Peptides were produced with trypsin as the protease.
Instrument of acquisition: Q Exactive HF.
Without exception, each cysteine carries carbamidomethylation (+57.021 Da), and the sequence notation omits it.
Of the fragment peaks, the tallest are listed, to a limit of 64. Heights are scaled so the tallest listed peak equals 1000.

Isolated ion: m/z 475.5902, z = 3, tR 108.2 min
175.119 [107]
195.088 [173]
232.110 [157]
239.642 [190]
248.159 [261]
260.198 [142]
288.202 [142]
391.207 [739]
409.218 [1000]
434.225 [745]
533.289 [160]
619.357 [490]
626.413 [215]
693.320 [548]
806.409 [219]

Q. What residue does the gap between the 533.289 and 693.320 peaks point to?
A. Delta = 160.031; match: cysteine (C) with carbamidomethylation (residue mass 160.031).

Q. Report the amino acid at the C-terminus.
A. K, lysine.

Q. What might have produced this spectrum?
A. HGLTPILCVGETK
Match confidence: 99%

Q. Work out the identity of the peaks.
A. 248.159 is y2; 434.225 is y4; 533.289 is y5; 693.320 is y6; 806.409 is y7; 195.088 is b2; 409.218 is b4; 619.357 is b6; 391.207 is b4-18

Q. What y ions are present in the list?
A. y2, y4, y5, y6 and y7.